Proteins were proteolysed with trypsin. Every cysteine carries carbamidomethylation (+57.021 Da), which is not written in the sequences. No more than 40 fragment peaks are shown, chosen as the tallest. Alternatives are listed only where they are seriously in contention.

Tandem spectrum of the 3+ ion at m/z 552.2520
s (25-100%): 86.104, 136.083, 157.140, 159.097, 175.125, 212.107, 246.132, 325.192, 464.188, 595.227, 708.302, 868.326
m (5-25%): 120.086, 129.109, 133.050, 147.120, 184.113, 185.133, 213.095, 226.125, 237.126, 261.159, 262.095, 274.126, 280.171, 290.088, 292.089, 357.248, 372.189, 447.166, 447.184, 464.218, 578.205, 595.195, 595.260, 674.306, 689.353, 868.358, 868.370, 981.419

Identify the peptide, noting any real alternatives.
ALYDPNLCIMCER - 99%

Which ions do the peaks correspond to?
y1 = 175.13, y3 = 464.19, y4 = 595.23, y5 = 708.30, y6 = 868.36, y7 = 981.42, b2 = 185.13, b6 = 674.31, y3-NH3 = 447.17, y4-NH3 = 578.21, immonium R = 129.11

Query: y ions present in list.
y1, y3, y4, y5, y6 and y7.

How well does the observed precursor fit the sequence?
Theory gives m/z 552.2510; the error is then +1.7 ppm.

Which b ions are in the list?
b2 and b6.

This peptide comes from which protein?
NADH-quinone oxidoreductase subunit G (EGM89_05315, A0AB74KLD8, Helicobacter pylori), residues 136 to 148; number of other genes with the same peptide: 38.